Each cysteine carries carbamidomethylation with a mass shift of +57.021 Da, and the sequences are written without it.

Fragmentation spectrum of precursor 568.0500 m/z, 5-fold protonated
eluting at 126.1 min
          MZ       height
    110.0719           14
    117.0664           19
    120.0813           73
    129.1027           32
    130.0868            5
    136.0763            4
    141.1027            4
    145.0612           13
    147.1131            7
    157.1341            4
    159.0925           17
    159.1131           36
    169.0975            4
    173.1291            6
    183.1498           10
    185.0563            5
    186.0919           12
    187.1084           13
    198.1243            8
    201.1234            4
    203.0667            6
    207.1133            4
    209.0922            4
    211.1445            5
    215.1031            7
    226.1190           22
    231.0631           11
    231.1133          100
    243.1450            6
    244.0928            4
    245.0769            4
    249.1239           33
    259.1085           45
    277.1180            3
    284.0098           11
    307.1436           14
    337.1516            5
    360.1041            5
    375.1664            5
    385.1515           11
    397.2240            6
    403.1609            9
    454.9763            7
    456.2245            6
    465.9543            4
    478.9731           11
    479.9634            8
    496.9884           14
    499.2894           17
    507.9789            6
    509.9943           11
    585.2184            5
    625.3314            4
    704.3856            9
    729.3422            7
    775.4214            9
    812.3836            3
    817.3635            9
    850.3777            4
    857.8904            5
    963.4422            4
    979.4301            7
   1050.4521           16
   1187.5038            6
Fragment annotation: 147.1131: y1, 307.1436: y2, 850.3777: y6, 979.4301: y7, 1050.4521: y8, 1187.5038: y9, 857.8904: y13^2, 277.1180: b2, 129.1027: y1-H2O, 130.0868: y1-NH3, 259.1085: b2-H2O, 403.1609: b4-H2O, 249.1239: a2, 360.1041: int(DDE), 397.2240: int(PIW), 110.0719: imm(H), 120.0813: imm(F), 159.0925: imm(W)
Hits:
1) EFGSVDDEN[+0.9840]KPIWMHAEEREECK, 90%
Chemical formula: C120H178N32O44S2
Precursor mass error: +0.7 ppm
Intensity explained: 39%
Protein match: Kinesin light chain 1 (KLC1, Q07866)
Position in protein: 415-437
Precursor neutral mass: 2835.214 Da
Order not fixed by the main ion series: E1-F2, G3-K10, P11-M14, E18-E21

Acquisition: The sample under study is from Homo sapiens. Sample conditions: strain: HEK293T; material: cells; method: Q Exactive, data-dependent MS/MS. Cleaved with trypsin. Fragmentation technique: HCD.